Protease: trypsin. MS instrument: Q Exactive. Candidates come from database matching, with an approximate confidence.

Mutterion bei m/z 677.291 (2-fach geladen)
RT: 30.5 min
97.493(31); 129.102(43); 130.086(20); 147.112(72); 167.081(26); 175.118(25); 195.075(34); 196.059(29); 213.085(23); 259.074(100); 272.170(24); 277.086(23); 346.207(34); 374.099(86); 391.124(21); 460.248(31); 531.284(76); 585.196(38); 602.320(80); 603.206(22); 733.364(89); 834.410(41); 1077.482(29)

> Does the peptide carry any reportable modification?
Yes. To be listed: oxidation on M2.

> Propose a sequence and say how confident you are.
1. EM[Oxidation]DQTMAANAQK 99%

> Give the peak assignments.
129.102: y1-H2O+
130.086: y1-NH3+
147.112: y1+
213.085: b2-CH4SO+
259.074: b2-H2O+
277.086: b2+
346.207: y3+
374.099: b3-H2O+
391.124: internal-M[Oxidation]DQ
460.248: y4+
531.284: y5+
602.320: y6+
603.206: b5-H2O+
733.364: y7+
834.410: y8+
1077.482: y10+

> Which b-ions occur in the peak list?
b2.